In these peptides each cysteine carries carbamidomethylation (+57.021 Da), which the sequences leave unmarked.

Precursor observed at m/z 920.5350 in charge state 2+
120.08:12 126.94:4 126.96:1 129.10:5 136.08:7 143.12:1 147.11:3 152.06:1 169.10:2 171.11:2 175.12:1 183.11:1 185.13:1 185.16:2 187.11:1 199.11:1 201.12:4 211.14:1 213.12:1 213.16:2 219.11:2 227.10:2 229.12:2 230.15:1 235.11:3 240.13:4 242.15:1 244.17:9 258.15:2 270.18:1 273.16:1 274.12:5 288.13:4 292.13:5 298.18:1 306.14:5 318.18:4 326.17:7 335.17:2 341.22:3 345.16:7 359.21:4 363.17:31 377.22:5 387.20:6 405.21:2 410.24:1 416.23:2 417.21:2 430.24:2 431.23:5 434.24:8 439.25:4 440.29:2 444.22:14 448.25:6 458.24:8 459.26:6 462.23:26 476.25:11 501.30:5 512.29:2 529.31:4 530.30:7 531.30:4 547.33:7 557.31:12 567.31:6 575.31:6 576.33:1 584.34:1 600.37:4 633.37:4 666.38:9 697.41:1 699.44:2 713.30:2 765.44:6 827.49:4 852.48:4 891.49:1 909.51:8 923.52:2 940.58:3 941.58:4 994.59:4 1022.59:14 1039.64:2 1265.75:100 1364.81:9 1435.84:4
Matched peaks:
y1	147.11
y2	244.17
y5	501.30
y6	600.37
y7	699.44
y8	827.49
y9	940.58
y10	1039.64
y12	1265.75
y12²⁺	633.37
y13	1364.81
y14	1435.84
b2	171.11
b3	258.15
b4	405.21
b5	476.25
b6	575.31
y1-H2O	129.10
y11-NH3²⁺	576.33
b3-H2O	240.13
b4-H2O	387.20
b5-H2O	458.24
b6-H2O	557.31
a2	143.12
a3	230.15
a4	377.22
a5	448.25
a6	547.33
internal VS-H2O	169.10
internal VI-CO	185.16
internal VS	187.11
internal PE-CO	199.11
internal EV-CO	201.12
internal LP	211.14
internal VI	213.16
internal FA	219.11
internal PE	227.10
internal EV	229.12
internal SF	235.11
internal IQ	242.15
internal GSF-H2O	274.12
internal SFA-H2O	288.13
internal GSF	292.13
internal SFA	306.14
internal FAV	318.18
internal VPE	326.17
internal GSFA	363.17
internal PEVI	439.25
internal VIQV	440.29
internal PEVIQ	567.31
internal PEVIQV	666.38
Imm-F	120.08
y9 isotope	941.58
Match: IGSFAVPEVIQVVSGLPK
ID confidence: 0.99
Modifications: none; Elemental formula: C86H142N20O24; Calculated monoisotopic mass: 1839.0506 Da; Precursor mass error: +2.6 ppm; Matched intensity: 68%; Bonds covered: 13 of 17; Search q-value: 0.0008; From protein: Acetyl-coenzyme A synthetase (Acss1, A0A2B4SQH8); Order taken from the database: I1-G2, P7-E8, S14-L16

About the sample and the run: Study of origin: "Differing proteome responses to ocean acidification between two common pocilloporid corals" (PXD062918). Species: Stylophora pistillata. Sample details: material: whole body tissue; treatment: seawater pCO2 ~940 ppm; time: 62 days; medium: seawater at 28 C; method: Q Exactive HF, label-free. Enzyme: trypsin. Frag. method: HCD.